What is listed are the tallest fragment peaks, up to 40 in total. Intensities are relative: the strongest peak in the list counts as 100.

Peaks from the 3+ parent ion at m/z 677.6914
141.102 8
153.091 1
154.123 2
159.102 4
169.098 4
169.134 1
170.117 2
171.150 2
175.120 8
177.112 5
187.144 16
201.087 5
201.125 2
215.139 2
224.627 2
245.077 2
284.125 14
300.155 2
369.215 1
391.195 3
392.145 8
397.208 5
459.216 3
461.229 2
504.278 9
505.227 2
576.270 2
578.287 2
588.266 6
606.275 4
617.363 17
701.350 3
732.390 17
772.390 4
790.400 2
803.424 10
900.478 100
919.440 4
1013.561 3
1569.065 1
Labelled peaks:
175.120: y_1 +R
391.195: y_3 +SE
504.278: y_4 +L
617.363: y_5 +I
732.390: y_6 +D
803.424: y_7 +A
900.478: y_8 +P
1013.561: y_9 +I
215.139: b_2 +TI
459.216: b_4 +DE
606.275: b_5 +F
790.400: b_7 +IA
919.440: b_8 +E
588.266: b_5-18
701.350: b_6-18
772.390: b_7-18
187.144: a_2
578.287: a_5
141.102: int PA-28
169.098: int PA
201.087: int AE
201.125: int LS
245.077: int DE
284.125: int PAD
300.155: int AEV
392.145: int DEF
397.208: int IPAD
505.227: int IDEF
Peptide candidates:
* TIDEFIAEVIPADILSER - 0.99
PTMs: none
Chemical formula: C91H147N21O31
Theoretical neutral mass: 2030.0572 Da
Precursor error: -2.4 ppm
Matched intensity: 91%
Bonds covered: 13 of 17
Neutral mass: 2030.052 Da
Order not shown by the fragments: T1-I2, D3-E4, I6-A7, S16-E17

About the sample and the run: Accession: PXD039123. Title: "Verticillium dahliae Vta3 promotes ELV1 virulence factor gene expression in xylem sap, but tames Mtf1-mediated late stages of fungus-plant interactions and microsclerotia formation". The sample comes from Verticillium dahliae JR2. Conditions of this sample: strain: JR2; material: mycelium; medium: potato dextrose medium; time: 5 days growth; extract: GFP-Trap pull-down eluate. Digestion protease: trypsin. The instrument in this experiment was Q Exactive HF. Where isotope peaks gave a fragment's charge, it was converted to its singly charged m/z.